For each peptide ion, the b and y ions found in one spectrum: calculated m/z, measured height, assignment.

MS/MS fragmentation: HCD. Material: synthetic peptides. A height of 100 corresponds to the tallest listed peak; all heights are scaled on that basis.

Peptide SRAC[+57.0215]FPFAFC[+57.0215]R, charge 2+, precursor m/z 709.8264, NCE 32
* 175.119, int 52 <y(1)>
* 244.140, int 22 <b(2)>
* 315.178, int 10 <b(3)>
* 335.150, int 7 <y(2)>
* 360.168, int 12 <b(6)^2+>
* 399.192, int 7 <y(6)^2+>
* 469.221, int 8 <b(8)^2+>
* 475.208, int 7 <b(4)>
* 482.218, int 9 <y(3)>
* 553.255, int 13 <y(4)>
* 622.277, int 26 <b(5)>
* 666.310, int 4 <y(10)^2+>
* 700.324, int 13 <y(5)>
* 797.376, int 100 <y(6)>
* 866.398, int 21 <b(7)>
* 937.435, int 42 <b(8)>
* 944.445, int 34 <y(7)>
* 1084.503, int 31 <b(9)>
* 1104.475, int 21 <y(8)>
* 1175.512, int 50 <y(9)>
* 1244.534, int 8 <b(10)>

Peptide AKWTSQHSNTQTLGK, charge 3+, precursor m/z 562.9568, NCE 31
* 147.113, int 7 <y(1)>
* 200.139, int 25 <b(2)>
* 204.134, int 16 <y(2)>
* 317.218, int 6 <y(3)>
* 386.219, int 8 <b(3)>
* 418.266, int 4 <y(4)>
* 420.212, int 4 <b(7)^2+>
* 463.728, int 2 <b(8)^2+>
* 493.257, int 7 <y(9)^2+>
* 520.749, int 1 <b(9)^2+>
* 546.325, int 2 <y(5)>
* 557.286, int 18 <y(10)^2+>
* 600.802, int 15 <y(11)^2+>
* 635.302, int 2 <b(11)^2+>
* 647.372, int 4 <y(6)>
* 651.326, int 30 <y(12)^2+>
* 685.826, int 3 <b(12)^2+>
* 702.357, int 2 <b(6)>
* 744.365, int 100 <y(13)^2+>
* 761.415, int 6 <y(7)>
* 808.413, int 2 <y(14)^2+>
* 839.416, int 2 <b(7)>
* 848.447, int 13 <y(8)>
* 985.506, int 6 <y(9)>
* 1200.597, int 3 <y(11)>

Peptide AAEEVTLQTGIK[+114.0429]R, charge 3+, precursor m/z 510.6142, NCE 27
* 143.081, int 46 <b(2)>
* 175.119, int 10 <y(1)>
* 272.124, int 12 <b(3)>
* 294.185, int 4 <y(4)^2+>
* 344.709, int 11 <y(5)^2+>
* 401.167, int 12 <b(4)>
* 408.738, int 8 <y(6)^2+>
* 417.257, int 17 <y(2)>
* 465.280, int 17 <y(7)^2+>
* 500.235, int 7 <b(5)>
* 515.804, int 23 <y(8)^2+>
* 530.341, int 11 <y(3)>
* 565.338, int 22 <y(9)^2+>
* 587.362, int 59 <y(4)>
* 601.283, int 11 <b(6)>
* 629.859, int 13 <y(10)^2+>
* 688.410, int 100 <y(5)>
* 694.381, int 17 <y(11)^2+>
* 714.367, int 4 <b(7)>
* 729.899, int 7 <y(12)^2+>
* 816.469, int 58 <y(6)>
* 929.553, int 21 <y(7)>
* 1030.600, int 21 <y(8)>
* 1129.669, int 5 <y(9)>

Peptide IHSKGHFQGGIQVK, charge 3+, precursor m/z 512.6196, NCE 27
* 147.113, int 7 <y(1)>
* 244.166, int 2 <y(4)^2+>
* 246.181, int 4 <y(2)>
* 251.150, int 33 <b(2)>
* 330.682, int 2 <b(6)^2+>
* 338.182, int 2 <b(3)>
* 404.217, int 5 <b(7)^2+>
* 438.751, int 5 <y(8)^2+>
* 468.246, int 5 <b(8)^2+>
* 507.280, int 16 <y(9)^2+>
* 525.267, int 3 <b(10)^2+>
* 535.791, int 5 <y(10)^2+>
* 544.345, int 1 <y(5)>
* 581.809, int 5 <b(11)^2+>
* 599.838, int 5 <y(11)^2+>
* 601.367, int 14 <y(6)>
* 643.354, int 100 <y(12)^2+>
* 645.839, int 13 <b(12)^2+>
* 660.358, int 4 <b(6)>
* 695.373, int 5 <b(13)^2+>
* 711.884, int 12 <y(13)^2+>
* 729.425, int 7 <y(7)>
* 876.494, int 5 <y(8)>
* 1070.574, int 2 <y(10)>

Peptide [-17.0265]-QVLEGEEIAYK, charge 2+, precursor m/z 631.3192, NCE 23
* 147.113, int 29 <y(1)>
* 211.108, int 1 <b(2)>
* 310.176, int 20 <y(2)>
* 324.192, int 46 <b(3)>
* 381.213, int 27 <y(3)>
* 453.234, int 18 <b(4)>
* 469.727, int 5 <y(8)^2+>
* 494.297, int 16 <y(4)>
* 510.256, int 6 <b(5)>
* 526.269, int 36 <y(9)^2+>
* 623.340, int 24 <y(5)>
* 639.298, int 8 <b(6)>
* 752.383, int 10 <y(6)>
* 768.341, int 9 <b(7)>
* 809.404, int 100 <y(7)>
* 881.425, int 6 <b(8)>
* 938.447, int 34 <y(8)>
* 952.462, int 4 <b(9)>

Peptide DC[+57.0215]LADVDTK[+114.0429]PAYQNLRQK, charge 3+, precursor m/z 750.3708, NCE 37
* 147.113, int 4 <y(1)>
* 276.065, int 44 <b(2)>
* 389.149, int 7 <b(3)>
* 431.272, int 3 <y(3)>
* 475.264, int 1 <y(7)^2+>
* 544.357, int 3 <y(4)>
* 559.309, int 8 <y(9)^2+>
* 658.399, int 7 <y(5)>
* 680.378, int 4 <y(10)^2+>
* 786.458, int 11 <y(6)>
* 837.950, int 2 <y(13)^2+>
* 930.982, int 2 <y(15)^2+>
* 949.521, int 10 <y(7)>
* 1020.559, int 7 <y(8)>
* 1117.611, int 100 <y(9)>
* 1359.749, int 5 <y(10)>
* 1460.797, int 3 <y(11)>
* 1575.824, int 2 <y(12)>

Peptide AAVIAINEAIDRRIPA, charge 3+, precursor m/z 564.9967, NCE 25
* 143.081, int 8 <b(2)>
* 242.150, int 18 <b(3)>
* 355.234, int 4 <b(4)>
* 426.271, int 2 <b(5)>
* 456.275, int 1 <y(8)^2+>
* 577.817, int 7 <y(10)^2+>
* 612.394, int 2 <y(5)>
* 634.359, int 26 <y(11)^2+>
* 669.878, int 100 <y(12)^2+>
* 726.420, int 88 <y(13)^2+>
* 727.421, int 10 <y(6)>
* 775.954, int 29 <y(14)^2+>
* 811.473, int 3 <y(15)^2+>

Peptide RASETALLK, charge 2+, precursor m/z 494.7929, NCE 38
* 147.113, int 41 <y(1)>
* 260.197, int 23 <y(2)>
* 273.138, int 1 <b(5)^2+>
* 308.656, int 1 <b(6)^2+>
* 373.281, int 3 <y(3)>
* 444.220, int 8 <b(4)>
* 545.268, int 19 <b(5)>
* 616.305, int 100 <b(6)>
* 729.389, int 83 <b(7)>
* 842.473, int 13 <b(8)>

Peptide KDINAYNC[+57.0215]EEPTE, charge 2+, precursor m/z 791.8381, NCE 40
* 148.060, int 25 <y(1)>
* 244.129, int 18 <b(2)>
* 249.108, int 95 <y(2)>
* 346.161, int 100 <y(3)>
* 357.213, int 14 <b(3)>
* 410.203, int 3 <b(7)^2+>
* 471.256, int 9 <b(4)>
* 490.219, int 3 <b(8)^2+>
* 542.293, int 18 <b(5)>
* 705.357, int 15 <b(6)>
* 819.400, int 4 <b(7)>

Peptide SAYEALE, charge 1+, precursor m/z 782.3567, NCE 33
* 148.060, int 40 <y(1)>
* 159.076, int 28 <b(2)>
* 261.145, int 54 <y(2)>
* 322.140, int 100 <b(3)>
* 332.182, int 14 <y(3)>
* 451.182, int 80 <b(4)>
* 461.224, int 8 <y(4)>
* 522.219, int 78 <b(5)>
* 635.304, int 8 <b(6)>

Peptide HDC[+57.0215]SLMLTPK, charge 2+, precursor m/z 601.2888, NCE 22
* 147.113, int 5 <y(1)>
* 244.166, int 100 <y(2)>
* 253.093, int 41 <b(2)>
* 345.213, int 17 <y(3)>
* 413.124, int 4 <b(3)>
* 479.710, int 4 <b(8)^2+>
* 500.156, int 2 <b(4)>
* 589.338, int 5 <y(5)>
* 613.240, int 8 <b(5)>
* 702.422, int 2 <y(6)>
* 744.280, int 13 <b(6)>
* 789.454, int 7 <y(7)>
* 857.364, int 18 <b(7)>
* 949.485, int 31 <y(8)>
* 958.412, int 54 <b(8)>
* 1064.511, int 37 <y(9)>

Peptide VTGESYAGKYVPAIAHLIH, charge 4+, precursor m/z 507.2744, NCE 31
* 156.077, int 52 <y(1)>
* 201.123, int 38 <b(2)>
* 235.147, int 5 <y(6)^3+>
* 260.156, int 11 <y(4)^2+>
* 269.161, int 17 <y(2)>
* 295.674, int 13 <y(5)^2+>
* 352.216, int 9 <y(6)^2+>
* 382.245, int 12 <y(3)>
* 387.735, int 3 <y(7)^2+>
* 436.261, int 100 <y(8)^2+>
* 463.938, int 2 <y(13)^3+>
* 485.795, int 4 <y(9)^2+>
* 518.293, int 3 <y(14)^3+>
* 519.304, int 37 <y(4)>
* 528.753, int 3 <b(10)^2+>
* 547.303, int 13 <y(15)^3+>
* 567.327, int 2 <y(10)^2+>
* 590.341, int 42 <y(5)>
* 609.325, int 32 <y(17)^3+>
* 631.374, int 3 <y(11)^2+>
* 643.007, int 20 <y(18)^3+>
* 659.885, int 10 <y(12)^2+>
* 695.404, int 14 <y(13)^2+>
* 703.425, int 22 <y(6)>
* 774.462, int 15 <y(7)>
* 776.935, int 9 <y(14)^2+>
* 820.451, int 18 <y(15)^2+>
* 871.515, int 79 <y(8)>
* 884.973, int 2 <y(16)^2+>
* 913.483, int 3 <y(17)^2+>
* 970.583, int 5 <y(9)>
* 1056.500, int 16 <b(10)>
* 1133.647, int 3 <y(10)>

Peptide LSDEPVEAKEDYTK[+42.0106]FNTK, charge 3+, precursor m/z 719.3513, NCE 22
* 201.123, int 19 <b(2)>
* 316.150, int 7 <b(3)>
* 445.193, int 22 <b(4)>
* 472.248, int 1 <y(7)^2+>
* 509.272, int 4 <y(4)>
* 607.283, int 4 <b(11)^2+>
* 641.314, int 1 <b(6)>
* 658.330, int 2 <y(10)^2+>
* 679.377, int 3 <y(5)>
* 688.814, int 1 <b(12)^2+>
* 693.849, int 5 <y(11)^2+>
* 758.370, int 5 <y(12)^2+>
* 770.357, int 1 <b(7)>
* 780.425, int 3 <y(6)>
* 807.904, int 3 <y(13)^2+>
* 824.391, int 1 <b(14)^2+>
* 841.394, int 1 <b(8)>
* 856.430, int 100 <y(14)^2+>
* 920.952, int 11 <y(15)^2+>
* 943.488, int 2 <y(7)>
* 969.489, int 2 <b(9)>
* 978.465, int 63 <y(16)^2+>
* 1021.981, int 41 <y(17)^2+>
* 1058.515, int 1 <y(8)>

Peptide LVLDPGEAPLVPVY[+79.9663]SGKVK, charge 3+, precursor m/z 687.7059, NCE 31
* 147.113, int 2 <y(1)>
* 213.160, int 30 <b(2)>
* 246.181, int 1 <y(2)>
* 326.244, int 2 <b(3)>
* 431.298, int 2 <y(4)>
* 441.271, int 7 <b(4)>
* 479.244, int 75 <y(8)^2+>
* 518.330, int 2 <y(5)>
* 528.778, int 4 <y(9)^2+>
* 633.846, int 2 <y(11)^2+>
* 669.365, int 2 <y(12)^2+>
* 724.388, int 5 <b(7)>
* 761.359, int 11 <y(6)>
* 795.425, int 27 <b(8)>
* 810.923, int 29 <y(15)^2+>
* 860.428, int 5 <y(7)>
* 868.437, int 7 <y(16)^2+>
* 892.477, int 11 <b(9)>
* 924.979, int 2 <y(17)^2+>
* 957.481, int 100 <y(8)>
* 1005.562, int 15 <b(10)>
* 1056.549, int 7 <y(9)>
* 1104.630, int 6 <b(11)>
* 1266.686, int 21 <y(11)>
* 1337.723, int 2 <y(12)>